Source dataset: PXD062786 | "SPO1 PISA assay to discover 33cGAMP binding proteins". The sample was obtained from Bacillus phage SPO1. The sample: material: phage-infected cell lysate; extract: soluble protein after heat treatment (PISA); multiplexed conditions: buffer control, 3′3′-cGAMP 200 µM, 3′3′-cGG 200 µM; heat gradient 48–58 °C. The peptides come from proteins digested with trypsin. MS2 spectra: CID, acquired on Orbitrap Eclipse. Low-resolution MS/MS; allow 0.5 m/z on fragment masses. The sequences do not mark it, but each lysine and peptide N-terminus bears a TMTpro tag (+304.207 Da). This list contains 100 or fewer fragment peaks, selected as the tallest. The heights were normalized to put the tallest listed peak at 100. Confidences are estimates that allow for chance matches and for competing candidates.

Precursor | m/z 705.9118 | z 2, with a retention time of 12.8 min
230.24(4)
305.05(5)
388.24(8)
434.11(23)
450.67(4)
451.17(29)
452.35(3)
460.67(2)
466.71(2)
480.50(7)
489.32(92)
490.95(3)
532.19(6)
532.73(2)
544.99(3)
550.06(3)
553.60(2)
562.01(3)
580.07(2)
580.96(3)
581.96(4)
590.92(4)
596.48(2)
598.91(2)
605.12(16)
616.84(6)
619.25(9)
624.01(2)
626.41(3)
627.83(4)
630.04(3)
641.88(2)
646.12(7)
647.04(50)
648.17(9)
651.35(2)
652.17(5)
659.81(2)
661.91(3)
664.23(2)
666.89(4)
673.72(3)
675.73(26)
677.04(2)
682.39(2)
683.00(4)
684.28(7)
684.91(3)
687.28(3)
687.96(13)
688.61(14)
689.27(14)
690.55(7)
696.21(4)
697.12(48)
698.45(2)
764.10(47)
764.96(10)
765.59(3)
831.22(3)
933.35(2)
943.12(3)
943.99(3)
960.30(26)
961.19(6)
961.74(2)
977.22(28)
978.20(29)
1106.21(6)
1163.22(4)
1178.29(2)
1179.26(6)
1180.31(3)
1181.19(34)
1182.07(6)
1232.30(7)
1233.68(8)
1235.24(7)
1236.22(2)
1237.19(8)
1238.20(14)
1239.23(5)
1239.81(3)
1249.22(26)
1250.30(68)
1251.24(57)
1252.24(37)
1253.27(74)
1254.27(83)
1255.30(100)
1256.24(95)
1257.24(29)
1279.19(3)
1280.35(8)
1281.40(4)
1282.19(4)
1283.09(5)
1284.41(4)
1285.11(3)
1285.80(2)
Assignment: EGRPSEK (75%)
Precursor neutral mass: 1409.809 Da
Peaks accounted for:
434.11  b1
451.17  y1
452.35  y1 isotope
489.32  y6^2+
490.95  b2
580.07  y2
619.25  a3
630.04  b3-NH3
647.04  b3
648.17  b3 isotope
764.10  y4
764.96  y4 isotope
831.22  b5
960.30  b6
961.19  b6 isotope
977.22  y6